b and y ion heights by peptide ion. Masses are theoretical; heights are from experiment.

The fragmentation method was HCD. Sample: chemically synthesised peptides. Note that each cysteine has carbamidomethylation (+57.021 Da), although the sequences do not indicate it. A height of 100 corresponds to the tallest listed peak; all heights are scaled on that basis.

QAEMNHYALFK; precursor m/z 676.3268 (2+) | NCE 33
147.113 | 92 y1
200.103 | 17 b2
294.181 | 100 y2
329.146 | 24 b3
407.265 | 25 y3
478.302 | 37 y4
612.298 | 16 y10++
641.366 | 47 y5
778.425 | 16 y6
892.468 | 27 y7
945.388 | 15 b8
1023.508 | 15 y8
1152.551 | 23 y9

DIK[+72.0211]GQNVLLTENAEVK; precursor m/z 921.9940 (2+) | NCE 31
147.113 | 35 y1
229.118 | 31 b2
246.181 | 25 y2
375.224 | 9 y3
429.234 | 73 b3
446.261 | 16 y4
452.243 | 7 y8++
486.256 | 22 b4
560.304 | 47 y5
614.314 | 14 b5
642.346 | 13 b11++
689.346 | 51 y6
699.367 | 2 b12++
728.357 | 19 b6
790.394 | 88 y7
799.407 | 6 b14++
807.938 | 3 y14++
827.426 | 41 b7
903.478 | 75 y8
940.510 | 2 b8
1016.562 | 100 y9
1053.594 | 7 b9
1115.631 | 25 y10
1229.674 | 41 y11
1357.732 | 4 y12
1397.727 | 7 b12
1414.754 | 56 y13
1614.870 | 1 y14

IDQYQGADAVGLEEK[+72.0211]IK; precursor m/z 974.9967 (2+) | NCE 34
147.113 | 21 y1
229.118 | 24 b2
260.197 | 15 y2
357.177 | 89 b3
460.313 | 35 y3
520.240 | 22 b4
589.356 | 34 y4
648.299 | 6 b5
718.398 | 31 y5
831.482 | 14 y6
888.504 | 100 y7
987.572 | 31 y8
1058.609 | 40 y9
1173.636 | 43 y10
1244.673 | 15 y11
1301.695 | 95 y12
1429.753 | 14 y13
1592.817 | 11 y14

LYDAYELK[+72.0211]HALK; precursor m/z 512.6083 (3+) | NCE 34
147.113 | 56 y1
260.197 | 21 y2
277.155 | 19 b2
331.234 | 29 y3
391.250 | 14 y6++
392.182 | 10 b3
455.771 | 9 y7++
468.293 | 64 y4
537.303 | 40 y8++
572.822 | 20 y9++
630.335 | 36 y10++
668.409 | 73 y5
711.867 | 16 y11++
781.493 | 80 y6
910.536 | 100 y7
1073.599 | 48 y8
1144.636 | 21 y9
1259.663 | 11 y10

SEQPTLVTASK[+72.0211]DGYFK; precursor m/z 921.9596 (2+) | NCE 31
147.113 | 17 y1
217.082 | 45 b2
294.181 | 43 y2
345.140 | 43 b3
442.193 | 8 b4
457.245 | 7 y3
514.266 | 40 y4
543.241 | 2 b5
629.293 | 22 y5
656.325 | 3 b6
665.330 | 4 b12++
701.367 | 2 y12++
749.893 | 21 y13++
755.393 | 7 b7
813.922 | 2 y14++
829.409 | 6 y6
856.441 | 3 b8
916.441 | 29 y7
927.478 | 2 b9
987.478 | 34 y8
1014.510 | 1 b10
1088.526 | 100 y9
1187.594 | 49 y10
1300.678 | 18 y11
1401.726 | 5 y12
1498.779 | 34 y13

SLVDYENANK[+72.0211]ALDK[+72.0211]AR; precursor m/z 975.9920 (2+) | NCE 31
175.119 | 21 y1
201.123 | 100 b2
246.156 | 22 y2
300.192 | 10 b3
415.219 | 23 b4
446.272 | 35 y3
561.299 | 37 y4
578.282 | 8 b5
674.383 | 40 y5
707.325 | 9 b6
745.420 | 71 y6
768.886 | 1 y12++
821.368 | 1 b7
875.934 | 2 y14++
892.405 | 8 b8
945.536 | 35 y7
1006.448 | 4 b9
1059.579 | 53 y8
1130.616 | 42 y9
1206.564 | 6 b10
1244.659 | 48 y10
1277.601 | 1 b11
1373.702 | 45 y11
1536.765 | 10 y12
1651.792 | 15 y13
1750.861 | 1 y14

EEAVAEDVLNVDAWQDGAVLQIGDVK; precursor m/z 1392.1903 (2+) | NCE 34
147.113 | 35 y1
246.181 | 86 y2
259.092 | 46 b2
330.130 | 100 b3
361.208 | 14 y3
418.230 | 87 y4
429.198 | 43 b4
500.235 | 18 b5
531.314 | 72 y5
659.372 | 68 y6
744.305 | 67 b7
772.456 | 94 y7
843.373 | 51 b8
871.525 | 52 y8
942.562 | 13 y9
956.457 | 16 b9
999.583 | 81 y10
1114.610 | 37 y11
1169.568 | 22 b11
1242.669 | 31 y12
1428.748 | 29 y13
1499.785 | 27 y14
1614.812 | 45 y15
1827.924 | 20 y17

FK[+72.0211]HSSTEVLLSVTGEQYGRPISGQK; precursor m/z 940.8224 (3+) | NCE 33
147.113 | 81 y1
332.193 | 44 y3
348.192 | 65 b2
419.225 | 57 y4
445.206 | 32 b7++
485.251 | 86 b3
494.740 | 28 b8++
551.282 | 30 b9++
572.283 | 35 b4
629.362 | 45 y6
651.340 | 16 b11++
660.339 | 24 y12++
710.863 | 50 y13++
842.484 | 63 y8
889.405 | 44 b7
988.473 | 70 b8
1005.548 | 54 y9
1101.557 | 61 b9
1125.092 | 42 y21++
1133.606 | 41 y10
1168.608 | 38 y22++
1237.138 | 41 y23++
1262.649 | 27 y11
1301.674 | 24 b11
1319.670 | 91 y12
1420.718 | 100 y13
1606.818 | 62 y15
1719.902 | 39 y16

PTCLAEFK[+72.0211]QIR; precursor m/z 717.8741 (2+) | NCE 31
175.119 | 48 y1
199.108 | 39 b2
288.203 | 12 y2
359.138 | 11 b3
416.262 | 14 y3
472.222 | 4 b4
482.267 | 2 y7++
538.809 | 1 y8++
543.260 | 1 b5
616.378 | 14 y4
669.348 | 3 y10++
672.302 | 4 b6
763.446 | 47 y5
892.489 | 60 y6
963.526 | 100 y7
1019.487 | 3 b8
1076.610 | 41 y8
1337.688 | 1 y10

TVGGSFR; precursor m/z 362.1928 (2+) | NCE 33
175.119 | 23 y1
201.123 | 1 b2
258.145 | 2 b3
322.187 | 4 y2
409.219 | 5 y3
466.241 | 100 y4

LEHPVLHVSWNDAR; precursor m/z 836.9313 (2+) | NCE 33
175.119 | 12 y1
243.134 | 2 b2
246.156 | 49 y2
361.183 | 1 y3
380.193 | 49 b3
475.226 | 2 y4
477.246 | 2 b4
492.736 | 8 y8++
549.278 | 6 y9++
576.314 | 10 b5
598.812 | 1 y10++
647.339 | 25 y11++
661.305 | 4 y5
689.398 | 8 b6
715.868 | 10 y12++
748.337 | 24 y6
826.457 | 7 b7
847.406 | 21 y7
925.525 | 3 b8
984.465 | 44 y8
1097.549 | 29 y9
1196.617 | 16 y10
1293.670 | 100 y11
1427.707 | 7 b12
1430.729 | 2 y12

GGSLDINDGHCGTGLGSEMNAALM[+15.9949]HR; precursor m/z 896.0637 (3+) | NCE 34
175.119 | 100 y1
202.082 | 56 b3
230.110 | 14 y3++
312.178 | 36 y2
315.166 | 24 b4
430.193 | 40 b5
459.213 | 22 y3
480.231 | 18 y8++
572.297 | 41 y4
643.334 | 59 y5
714.372 | 42 y6
828.414 | 64 y7
959.455 | 51 y8
966.428 | 17 b10
1088.498 | 29 y9
1232.551 | 44 y11
1345.635 | 11 y12
1402.657 | 17 y13
1511.654 | 10 b16

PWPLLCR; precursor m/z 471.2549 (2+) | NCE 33
175.119 | 13 y1
284.139 | 17 b2
329.689 | 7 y5++
335.150 | 1 y2
448.234 | 6 y3
561.318 | 6 y4
658.370 | 100 y5
844.450 | 5 y6

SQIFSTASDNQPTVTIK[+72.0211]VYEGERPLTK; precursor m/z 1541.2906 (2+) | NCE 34
216.098 | 100 b2
248.160 | 6 y2
329.182 | 68 b3
458.297 | 14 y4
476.250 | 18 b4
614.398 | 15 y5
735.367 | 12 b7
800.462 | 52 y7
929.505 | 24 y8
952.030 | 6 y16++
1092.568 | 68 y9
1179.528 | 14 b11
1191.637 | 37 y10
1391.753 | 45 y11
1504.837 | 16 y12
1605.885 | 45 y13
1704.953 | 8 y14
1806.001 | 7 y15
1903.053 | 67 y16